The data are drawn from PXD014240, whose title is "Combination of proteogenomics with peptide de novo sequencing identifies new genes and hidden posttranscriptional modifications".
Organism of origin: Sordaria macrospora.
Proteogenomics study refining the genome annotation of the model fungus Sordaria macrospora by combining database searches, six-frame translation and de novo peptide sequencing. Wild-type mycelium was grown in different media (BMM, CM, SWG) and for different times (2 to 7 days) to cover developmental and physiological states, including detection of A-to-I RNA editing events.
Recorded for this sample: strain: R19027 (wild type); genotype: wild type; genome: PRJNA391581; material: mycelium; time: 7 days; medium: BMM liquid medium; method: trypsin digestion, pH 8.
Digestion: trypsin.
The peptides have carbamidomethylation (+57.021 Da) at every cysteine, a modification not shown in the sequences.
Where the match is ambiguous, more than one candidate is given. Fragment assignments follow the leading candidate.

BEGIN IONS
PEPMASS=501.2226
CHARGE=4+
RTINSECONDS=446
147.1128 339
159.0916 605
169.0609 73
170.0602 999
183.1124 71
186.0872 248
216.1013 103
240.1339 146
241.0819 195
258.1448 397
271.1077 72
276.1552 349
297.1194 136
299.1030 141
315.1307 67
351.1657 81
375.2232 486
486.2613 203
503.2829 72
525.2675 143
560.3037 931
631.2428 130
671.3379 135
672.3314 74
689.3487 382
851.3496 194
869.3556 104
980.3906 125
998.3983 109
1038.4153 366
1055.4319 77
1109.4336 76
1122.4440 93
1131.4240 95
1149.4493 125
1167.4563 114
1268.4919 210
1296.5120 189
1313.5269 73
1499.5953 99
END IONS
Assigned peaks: y1 (147.11) | y2 (276.16) | y3 (375.22) | y4 (503.28) | y5 (560.30) | y6 (689.35) | b10 (1313.53) | b12 (1499.60) | y2-H2O (258.14) | y6-H2O (671.34) | b8-NH3 (1038.42) | b9-NH3 (1167.46) | b10-NH3 (1296.51) | int GQ (186.09) | int EGQ-H2O (297.12) | int EGQ (315.13) | imm. W (159.09)
Proposed peptides: {"WEETHKEDEEEGQVEK": "90%"}
Molecular formula: C84H124N22O35 | Error: +0.7 ppm | Cleavages seen: 6 of 15 | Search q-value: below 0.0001 | Species: Sordaria macrospora | Measured neutral mass: 2000.861 Da | Residues whose order the peaks leave open: W1-E10